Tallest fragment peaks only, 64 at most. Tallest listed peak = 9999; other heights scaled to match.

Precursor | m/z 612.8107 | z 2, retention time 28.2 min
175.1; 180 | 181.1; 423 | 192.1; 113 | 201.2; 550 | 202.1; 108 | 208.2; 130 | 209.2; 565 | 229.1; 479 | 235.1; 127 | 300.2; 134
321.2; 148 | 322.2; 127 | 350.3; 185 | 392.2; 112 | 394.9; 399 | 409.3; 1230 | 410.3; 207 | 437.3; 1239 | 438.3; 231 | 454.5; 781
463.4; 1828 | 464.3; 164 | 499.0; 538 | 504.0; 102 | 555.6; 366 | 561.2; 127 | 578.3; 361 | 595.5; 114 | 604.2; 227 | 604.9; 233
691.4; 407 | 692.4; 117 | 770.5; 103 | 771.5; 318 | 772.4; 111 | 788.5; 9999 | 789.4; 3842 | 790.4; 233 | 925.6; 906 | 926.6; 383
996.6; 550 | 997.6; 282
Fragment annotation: 578.3 = y5, 691.4 = y6, 788.5 = y7, 394.9 = y7^2+, 925.6 = y8, 463.4 = y8^2+, 996.6 = y9, 499.0 = y9^2+, 555.6 = y10^2+, 229.1 = b2, 437.3 = b4, 771.5 = y7-NH3, 201.2 = a2, 409.3 = a4, 438.3 = b4 13C, 692.4 = y6 13C, 772.4 = y7-NH3 13C, 789.4 = y7 13C, 926.6 = y8 13C, 997.6 = y9 13C
Top candidate: DIAHPINMGTR (99%)
Theoretical neutral mass: 1223.6081 Da
Share of listed intensity explained: 84%
Bond coverage: 6 of 10
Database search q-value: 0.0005

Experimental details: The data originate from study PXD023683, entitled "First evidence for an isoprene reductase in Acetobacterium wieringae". Experimental condition: organism: enrichment culture (Acetobacterium wieringae and Comamonas sp.); material: cells; medium: H2/bicarbonate minimal medium; treatment: isoprene; time: 10 days. Cleaved with trypsin. Run on Orbitrap Fusion Lumos, fragmented with HCD. Low-resolution MS/MS; allow 0.5 m/z on fragment masses.